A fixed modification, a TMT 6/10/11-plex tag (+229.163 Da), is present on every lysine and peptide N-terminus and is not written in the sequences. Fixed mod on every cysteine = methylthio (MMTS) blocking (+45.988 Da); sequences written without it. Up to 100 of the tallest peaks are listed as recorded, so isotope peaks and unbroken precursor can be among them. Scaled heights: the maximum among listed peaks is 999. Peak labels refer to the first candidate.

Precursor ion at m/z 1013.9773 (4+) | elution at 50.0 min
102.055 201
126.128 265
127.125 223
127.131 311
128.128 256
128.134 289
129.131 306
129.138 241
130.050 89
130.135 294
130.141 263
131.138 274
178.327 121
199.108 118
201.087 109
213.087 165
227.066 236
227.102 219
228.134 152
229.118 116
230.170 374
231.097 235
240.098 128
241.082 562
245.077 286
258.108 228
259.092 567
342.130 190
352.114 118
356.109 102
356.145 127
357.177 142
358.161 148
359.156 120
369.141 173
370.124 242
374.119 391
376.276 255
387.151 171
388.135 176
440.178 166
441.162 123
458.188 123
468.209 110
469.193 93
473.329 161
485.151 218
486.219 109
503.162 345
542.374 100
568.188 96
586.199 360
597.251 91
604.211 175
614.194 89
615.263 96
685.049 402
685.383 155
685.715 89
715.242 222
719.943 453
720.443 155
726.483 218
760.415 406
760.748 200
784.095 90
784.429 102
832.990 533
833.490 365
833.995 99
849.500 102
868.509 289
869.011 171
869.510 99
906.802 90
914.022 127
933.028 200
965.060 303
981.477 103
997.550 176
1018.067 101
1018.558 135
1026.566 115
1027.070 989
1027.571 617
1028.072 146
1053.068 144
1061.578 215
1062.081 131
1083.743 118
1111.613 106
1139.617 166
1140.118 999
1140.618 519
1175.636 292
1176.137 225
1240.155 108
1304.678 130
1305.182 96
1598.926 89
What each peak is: y1 = 376.276; y2 = 473.329; y4 = 726.483; y5 = 1083.743; y5^2 = 542.374; y8^2 = 719.943; y10^2 = 832.990; y11^2 = 868.509; y12^2 = 933.028; y13^2 = 997.550; y14^2 = 1061.578; y16^2 = 1175.636; y16^3 = 784.095; y17^2 = 1240.155; y18^2 = 1304.678; y14-17^2 = 1053.068; internal EPE = 356.145; internal EVQ = 357.177; internal EEV = 358.161; internal QEE-18 = 369.141; internal EEE-18 = 370.124; internal QEE = 387.151; internal EEE = 388.135; internal EEAQ = 458.188; internal EEVQ = 486.219; immonium E = 102.055; whole tag = 230.170; reporter ion = 126.128; reporter ion = 127.125; reporter ion = 127.131; reporter ion = 128.128; reporter ion = 128.134; reporter ion = 129.131; reporter ion = 129.138; reporter ion = 130.135; reporter ion = 130.141; reporter ion = 131.138; y8^2 iso1 = 720.443; y16^3 iso1 = 784.429; y10^2 iso1 = 833.490; y10^2 iso2 = 833.995; y11^2 iso1 = 869.011; y11^2 iso2 = 869.510; y14^2 iso1 = 1062.081; y16^2 iso1 = 1176.137; y18^2 iso1 = 1305.182
Top hit: QY[+79.9663]EEEEEAQEEEVQEEAPEPEEKPRPK, confident, 99%
Modified residues: phosphorylation on Y2 | Molecular formula: C162[13C]12H270N38[15N]3O67P | Error: -5.7 ppm | Bonds covered: 13 of 26 | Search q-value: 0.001 | Observed mass: 4051.880 Da | Cleavage: one end was not made by the enzyme

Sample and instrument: Source organism: Mus musculus. Sample details: strain: C57BL/6J; material: quadriceps muscle; extract: TiO2 phosphopeptide enrichment (acetyl-lysine flow-through); sex: male; mixed groups: young, aged, aged + Corylin, pooled reference. Enzyme used for proteolysis: trypsin. Instrument | Orbitrap Fusion Lumos.